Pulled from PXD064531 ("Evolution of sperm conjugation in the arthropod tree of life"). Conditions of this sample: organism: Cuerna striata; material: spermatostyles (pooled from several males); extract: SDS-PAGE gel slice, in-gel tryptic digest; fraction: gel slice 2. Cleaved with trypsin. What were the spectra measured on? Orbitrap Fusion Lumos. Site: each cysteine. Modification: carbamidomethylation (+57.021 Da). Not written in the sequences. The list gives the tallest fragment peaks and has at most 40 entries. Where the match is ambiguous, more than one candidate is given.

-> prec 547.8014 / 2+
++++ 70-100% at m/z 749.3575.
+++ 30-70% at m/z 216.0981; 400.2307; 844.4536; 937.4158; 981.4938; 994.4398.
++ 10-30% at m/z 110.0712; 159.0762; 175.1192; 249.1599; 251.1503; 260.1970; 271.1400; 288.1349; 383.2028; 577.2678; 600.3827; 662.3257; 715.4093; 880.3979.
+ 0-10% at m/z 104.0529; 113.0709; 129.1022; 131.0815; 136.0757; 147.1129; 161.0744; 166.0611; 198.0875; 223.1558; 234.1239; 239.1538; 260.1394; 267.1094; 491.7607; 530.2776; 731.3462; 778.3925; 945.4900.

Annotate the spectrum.
175.12: y1
600.38: y5
715.41: y6
844.45: y7
251.15: b2
223.16: a2
110.07: imm(H)

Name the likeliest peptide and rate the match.
LHEDLQALR
Confidence: 99%
Probable second peptide in the scan: TGGMSDFPQR (2+, m/z 548.25): b2 159.08, b3 216.10, y3 400.23, y5 662.33, y6 749.36, y7 880.40, y8 937.42, y9 994.44